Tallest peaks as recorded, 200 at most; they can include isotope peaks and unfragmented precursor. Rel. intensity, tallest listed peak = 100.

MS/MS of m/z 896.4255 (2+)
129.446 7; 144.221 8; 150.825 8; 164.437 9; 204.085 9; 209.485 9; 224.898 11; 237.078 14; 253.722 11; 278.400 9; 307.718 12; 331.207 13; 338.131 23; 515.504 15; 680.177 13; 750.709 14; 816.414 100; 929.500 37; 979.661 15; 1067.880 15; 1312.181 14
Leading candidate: EPEYSQEIGADLEVGR
Assignment confidence: 60%
Ion assignments:
| m/z | ion |
|---|---|
| 331.207 | y3 |
| 338.131 | b3-H2O |
| 816.414 | y8 |
| 929.500 | y9 |

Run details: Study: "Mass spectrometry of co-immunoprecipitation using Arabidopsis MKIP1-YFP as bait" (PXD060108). Sampled organism(s): Arabidopsis thaliana. Sample details: strain: Col-0; extract: anti-YFP co-immunoprecipitate. Proteins were proteolysed with trypsin. Instrument: Q Exactive. Multiply charged fragments may be listed at their singly charged m/z, since the data were charge-deconvoluted.